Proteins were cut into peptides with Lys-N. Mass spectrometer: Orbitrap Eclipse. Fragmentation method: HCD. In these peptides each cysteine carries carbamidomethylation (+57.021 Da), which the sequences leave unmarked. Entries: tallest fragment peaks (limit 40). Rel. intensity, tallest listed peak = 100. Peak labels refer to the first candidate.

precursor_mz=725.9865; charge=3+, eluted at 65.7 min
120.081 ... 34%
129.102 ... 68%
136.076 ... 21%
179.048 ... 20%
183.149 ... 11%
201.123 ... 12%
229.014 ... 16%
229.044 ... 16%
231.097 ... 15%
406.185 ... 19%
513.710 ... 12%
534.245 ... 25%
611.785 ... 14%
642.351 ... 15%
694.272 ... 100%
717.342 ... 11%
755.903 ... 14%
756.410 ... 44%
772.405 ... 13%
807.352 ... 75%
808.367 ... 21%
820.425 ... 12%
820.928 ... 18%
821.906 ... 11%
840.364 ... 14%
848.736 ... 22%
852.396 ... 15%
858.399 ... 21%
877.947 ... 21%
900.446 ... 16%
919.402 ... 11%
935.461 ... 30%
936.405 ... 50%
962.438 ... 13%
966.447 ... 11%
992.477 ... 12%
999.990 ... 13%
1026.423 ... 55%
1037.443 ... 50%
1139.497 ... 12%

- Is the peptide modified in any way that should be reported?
  Yes: oxidation on M2 and deamidation on N4.

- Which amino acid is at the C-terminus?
  C (cysteine).

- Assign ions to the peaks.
  y5 694.272, y6 807.352, b10 1026.423, y8 1037.443, y7 936.405, imm. F 120.081, y4 534.245, y1 179.048, y3 406.185, int(TE) 231.097, b8 840.364, b10^2+ 513.710, b11 1139.497

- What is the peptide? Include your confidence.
  KM[+15.9949]TN[+0.9840]GFSGADLTEICQRAC
Posterior probability: 90%
Lower-ranked matches: none found

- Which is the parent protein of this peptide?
  Transitional endoplasmic reticulum ATPase (VCP, P55072), residues 677 to 695.

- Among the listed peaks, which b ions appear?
  b8, b10 and b11.

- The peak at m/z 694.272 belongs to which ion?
  m/z: 694.272 | Ion: y5 | Description: the last 5 residues (CQRAC), charge 1+